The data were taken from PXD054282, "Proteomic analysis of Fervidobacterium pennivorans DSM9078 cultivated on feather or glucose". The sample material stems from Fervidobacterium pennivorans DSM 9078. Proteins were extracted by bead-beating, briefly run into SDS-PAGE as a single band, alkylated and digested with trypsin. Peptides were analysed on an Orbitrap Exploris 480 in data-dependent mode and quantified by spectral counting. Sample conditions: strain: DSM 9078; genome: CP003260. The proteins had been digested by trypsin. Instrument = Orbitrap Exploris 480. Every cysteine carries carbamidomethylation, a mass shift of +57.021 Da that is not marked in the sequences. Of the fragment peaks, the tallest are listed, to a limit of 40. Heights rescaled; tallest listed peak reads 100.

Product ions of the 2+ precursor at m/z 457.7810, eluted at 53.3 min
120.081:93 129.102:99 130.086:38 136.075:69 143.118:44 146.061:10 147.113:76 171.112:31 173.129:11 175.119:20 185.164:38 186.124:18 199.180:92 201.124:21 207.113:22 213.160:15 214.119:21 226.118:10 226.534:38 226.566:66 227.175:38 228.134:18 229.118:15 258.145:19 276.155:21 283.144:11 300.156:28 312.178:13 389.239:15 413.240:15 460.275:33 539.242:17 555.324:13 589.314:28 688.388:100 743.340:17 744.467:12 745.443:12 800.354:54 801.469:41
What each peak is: 147.113 = y1 | 276.155 = y2 | 389.239 = y3 | 460.275 = y4 | 589.314 = y5 | 688.388 = y6 | 801.469 = y7 | 227.175 = b2 | 129.102 = y1-H2O | 130.086 = y1-NH3 | 258.145 = y2-H2O | 199.180 = a2 | 300.156 = internal VEA | 413.240 = internal LVEA
Putative peptide: ILVEALEK 0.99
Modified residues: none; Backbone bonds with an ion: 7 of 7; Source protein: Amidohydrolase (Ferpe_0319, H9UAB7); Position in protein: 33-40; Order not shown by the fragments: none